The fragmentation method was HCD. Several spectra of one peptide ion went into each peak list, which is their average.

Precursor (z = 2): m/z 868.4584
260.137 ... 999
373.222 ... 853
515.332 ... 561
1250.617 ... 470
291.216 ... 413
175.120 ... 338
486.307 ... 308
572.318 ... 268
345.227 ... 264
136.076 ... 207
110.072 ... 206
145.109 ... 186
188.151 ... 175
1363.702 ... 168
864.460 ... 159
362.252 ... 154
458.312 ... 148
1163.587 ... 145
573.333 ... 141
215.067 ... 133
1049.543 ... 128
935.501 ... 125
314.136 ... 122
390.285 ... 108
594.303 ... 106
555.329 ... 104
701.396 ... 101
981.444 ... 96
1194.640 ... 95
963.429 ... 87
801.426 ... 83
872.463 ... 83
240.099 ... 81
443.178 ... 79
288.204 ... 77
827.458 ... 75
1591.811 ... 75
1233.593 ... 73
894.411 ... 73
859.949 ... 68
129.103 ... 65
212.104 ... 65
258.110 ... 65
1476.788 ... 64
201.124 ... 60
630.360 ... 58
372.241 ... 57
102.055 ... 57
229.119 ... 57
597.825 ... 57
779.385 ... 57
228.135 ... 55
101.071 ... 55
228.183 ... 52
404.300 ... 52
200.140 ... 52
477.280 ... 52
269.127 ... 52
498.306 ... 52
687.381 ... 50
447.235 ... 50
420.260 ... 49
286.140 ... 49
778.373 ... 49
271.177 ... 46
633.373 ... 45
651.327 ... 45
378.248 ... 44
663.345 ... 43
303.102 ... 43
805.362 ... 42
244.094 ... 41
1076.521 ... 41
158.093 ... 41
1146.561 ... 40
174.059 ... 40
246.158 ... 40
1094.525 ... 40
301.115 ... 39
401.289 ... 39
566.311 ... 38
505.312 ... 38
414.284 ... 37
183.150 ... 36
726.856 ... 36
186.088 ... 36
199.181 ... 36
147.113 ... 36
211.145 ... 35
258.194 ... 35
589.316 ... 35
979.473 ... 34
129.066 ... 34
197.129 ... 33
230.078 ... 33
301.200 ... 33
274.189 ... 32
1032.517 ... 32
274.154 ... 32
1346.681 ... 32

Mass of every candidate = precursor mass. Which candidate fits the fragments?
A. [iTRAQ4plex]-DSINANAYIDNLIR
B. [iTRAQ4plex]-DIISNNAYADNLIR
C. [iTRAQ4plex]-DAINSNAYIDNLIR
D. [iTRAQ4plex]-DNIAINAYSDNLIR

Best fit: B

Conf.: 99%
Matched peaks: 175.120 (y1); 288.204 (y2); 401.289 (y3); 515.332 (y4); 630.360 (y5); 701.396 (y6); 864.460 (y7); 935.501 (y8); 1049.543 (y9); 1163.587 (y10); 1250.617 (y11); 1363.702 (y12); 1476.788 (y13); 260.137 (b1); 373.222 (b2); 486.307 (b3); 687.381 (b5); 801.426 (b6); 872.463 (b7); 158.093 (y1-NH3); 271.177 (y2-NH3); 498.306 (y4-NH3); 1032.517 (y9-NH3); 1146.561 (y10-NH3); 1233.593 (y11-NH3); 1346.681 (y12-NH3); 555.329 (b4-H2O); 345.227 (a2); 458.312 (a3); 859.949 (p-NH3 2+); 186.088 (NA internal); 200.140 (NL-CO internal); 201.124 (IS internal); 228.135 (NL internal); 230.078 (DN internal); 301.115 (ADN internal); 136.076 (imm. Y); 145.109 (cleaved tag)